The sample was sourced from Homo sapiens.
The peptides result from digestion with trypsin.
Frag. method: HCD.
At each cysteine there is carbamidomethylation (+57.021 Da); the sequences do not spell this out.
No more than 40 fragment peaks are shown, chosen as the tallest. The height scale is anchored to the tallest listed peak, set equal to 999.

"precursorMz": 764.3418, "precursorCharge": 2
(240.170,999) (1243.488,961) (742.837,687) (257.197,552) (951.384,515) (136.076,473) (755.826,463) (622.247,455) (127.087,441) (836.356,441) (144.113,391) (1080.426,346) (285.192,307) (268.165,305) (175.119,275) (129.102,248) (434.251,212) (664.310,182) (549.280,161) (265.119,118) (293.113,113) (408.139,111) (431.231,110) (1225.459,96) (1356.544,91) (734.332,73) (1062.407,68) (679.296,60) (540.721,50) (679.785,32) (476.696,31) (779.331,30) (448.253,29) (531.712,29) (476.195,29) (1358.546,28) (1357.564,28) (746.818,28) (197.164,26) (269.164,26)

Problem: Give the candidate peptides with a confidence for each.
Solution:
- (carb)-KIYEDGDDDMKR (confidence 99%)

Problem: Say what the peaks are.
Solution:
136.076 imm Y
144.113 a1
175.119 y1
257.197 a2
265.119 internal YE-CO
268.165 b2-NH3
285.192 b2
293.113 internal YE
408.139 internal YED
431.231 b3-NH3
434.251 y3
448.253 b3
476.195 y8 2+
476.696 y8 2+ iso1
531.712 y9-H2O 2+
540.721 y9 2+
549.280 y4
622.247 y10 2+
664.310 y5
755.826 p-NH3 2+
779.331 y6
836.356 y7
951.384 y8
1062.407 y9-H2O
1080.426 y9
1225.459 b10
1243.488 y10